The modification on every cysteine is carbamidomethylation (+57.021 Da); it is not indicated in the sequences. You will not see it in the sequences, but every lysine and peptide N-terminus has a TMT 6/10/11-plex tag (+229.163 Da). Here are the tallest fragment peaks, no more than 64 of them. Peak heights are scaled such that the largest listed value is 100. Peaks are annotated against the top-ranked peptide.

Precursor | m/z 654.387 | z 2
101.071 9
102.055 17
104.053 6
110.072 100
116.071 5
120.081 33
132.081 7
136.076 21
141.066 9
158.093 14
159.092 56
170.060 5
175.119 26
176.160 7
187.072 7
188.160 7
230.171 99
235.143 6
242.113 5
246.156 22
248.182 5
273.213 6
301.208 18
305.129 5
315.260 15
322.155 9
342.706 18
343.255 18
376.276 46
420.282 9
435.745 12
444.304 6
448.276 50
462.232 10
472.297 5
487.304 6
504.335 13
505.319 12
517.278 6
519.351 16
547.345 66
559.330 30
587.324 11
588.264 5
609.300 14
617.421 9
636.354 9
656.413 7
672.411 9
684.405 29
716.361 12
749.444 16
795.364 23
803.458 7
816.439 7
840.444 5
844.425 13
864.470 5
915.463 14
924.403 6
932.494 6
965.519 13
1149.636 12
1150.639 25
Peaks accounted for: imm. E (102.06) | imm. M (104.05) | tag ion (230.17) | a1 (315.26) | b1 (343.26) | y1 (376.28) | b2 (444.30) | y2-H2O (487.30) | y2 (505.32) | b3 (559.33) | y3 (636.35) | b4 (672.41) | y4 (749.44) | b5 (803.46) | y5 (864.47) | b6 (932.49) | y6 (965.52)
Peptide: ITDLMEK
Assignment confidence: confident
Lower-ranked matches: none close
Mods: only the fixed ones; Monoisotopic mass: 1306.7572 Da; Share of listed intensity explained: 29%; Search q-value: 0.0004; Order taken from the database: none

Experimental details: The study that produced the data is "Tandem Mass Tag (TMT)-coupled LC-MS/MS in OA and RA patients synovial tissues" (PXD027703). The sample was prepared from Homo sapiens. Conditions of this sample: run type: fraction series; material: synovial tissue; mixed groups: rheumatoid arthritis pools and osteoarthritis pools; extract: high pH reversed-phase peptide fraction. Digestion protease: trypsin. Acquired on Q Exactive with HCD.